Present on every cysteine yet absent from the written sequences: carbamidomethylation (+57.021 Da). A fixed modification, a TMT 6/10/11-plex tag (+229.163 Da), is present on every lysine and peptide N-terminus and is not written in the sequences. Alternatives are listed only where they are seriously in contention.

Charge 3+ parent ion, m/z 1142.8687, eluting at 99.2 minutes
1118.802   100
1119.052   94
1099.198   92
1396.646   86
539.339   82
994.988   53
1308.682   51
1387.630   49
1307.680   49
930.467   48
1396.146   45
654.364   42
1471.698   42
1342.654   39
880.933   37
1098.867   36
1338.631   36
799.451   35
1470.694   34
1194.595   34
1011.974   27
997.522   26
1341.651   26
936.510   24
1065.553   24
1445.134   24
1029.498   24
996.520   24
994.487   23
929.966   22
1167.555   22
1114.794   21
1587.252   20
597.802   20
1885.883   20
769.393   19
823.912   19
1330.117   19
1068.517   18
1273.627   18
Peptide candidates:
1. DINNIHEEIHSNNVES(+79.97)FENLDDYK | 0.90
Chemical formula: C139[13C]8H223N36[15N]2O54P
Bonds covered: 11 of 23
Organism: Plasmodium falciparum
Marked peaks: {"y2": 539.339, "y3": 654.364, "y4": 769.393, "y6": 996.520, "b5": 799.451, "b6": 936.510, "b7": 1065.553, "b8": 1194.595, "b8^2": 597.802, "b9": 1307.680, "b14^2": 929.966, "b15^2": 994.487, "y9-H3PO4": 1341.651, "y10-H3PO4": 1470.694, "b14^2 iso1": 930.467, "b15^2 iso1": 994.988, "y6 iso1": 997.522, "b9 iso1": 1308.682, "y9-H3PO4 iso1": 1342.654, "y10-H3PO4 iso1": 1471.698}

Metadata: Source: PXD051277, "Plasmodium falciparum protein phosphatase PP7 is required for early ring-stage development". Organism of origin: Plasmodium falciparum 3D7. The digestion used trypsin. Spectra were acquired by CID fragmentation; the instrument was Orbitrap Eclipse.